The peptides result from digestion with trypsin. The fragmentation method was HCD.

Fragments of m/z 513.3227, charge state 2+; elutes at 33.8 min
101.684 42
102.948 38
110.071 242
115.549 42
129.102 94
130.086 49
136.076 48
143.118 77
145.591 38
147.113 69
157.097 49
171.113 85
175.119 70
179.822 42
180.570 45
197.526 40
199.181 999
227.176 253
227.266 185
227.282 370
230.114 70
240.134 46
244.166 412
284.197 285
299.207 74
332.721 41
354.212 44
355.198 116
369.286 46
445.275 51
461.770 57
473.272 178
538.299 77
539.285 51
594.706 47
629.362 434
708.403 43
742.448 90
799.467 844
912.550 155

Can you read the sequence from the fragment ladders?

For precursor m/z 513.3227 and charge 2+: neutral mass 1024.631 Da.

In the y series, reading runs from the C-terminus and begins at water plus a proton (19.018):
y1 147.113: +128.095 = K
y2 244.166: +97.053 = P
y4 473.272: +229.106 = possibly Q + T (order not shown)
y ion 629.362: +156.090 = possibly R, or G + V (order not shown)
y ion 742.448: +113.086 = L/I
y ion 799.467: +57.019 = G
y ion 912.550: +113.083 = L/I
MH+ exceeds the last y ion by 113.09, corresponding to L/I

b-ion series, N-terminus onward, starting at 1.007 (a proton):
b2 227.176: +226.169 = a gap consistent with L/I + L/I
b3 284.197: +57.021 = G

What the steps support is LLGL{156.090}{229.106}PK; they leave the rest open. Mass does not tell L from I, so L stands for either.

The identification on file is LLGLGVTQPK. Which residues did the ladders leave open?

156.090 Da is GV, whose residues add up to 156.090.
229.106 Da is TQ, whose residues add up to 229.106.
Total: 1024.628 Da calculated, 1024.631 Da from the precursor.

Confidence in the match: 99%
Peaks accounted for: 147.113 = y1, 244.166 = y2, 473.272 = y4, 629.362 = y6, 742.448 = y7, 799.467 = y8, 912.550 = y9, 227.176 = b2, 284.197 = b3, 129.102 = y1-H2O, 130.086 = y1-NH3, 354.212 = y3-H2O, 355.198 = y3-NH3, 199.181 = a2, 143.118 = internal-LG-CO, 157.097 = internal-GV, 171.113 = internal-LG, 230.114 = internal-TQ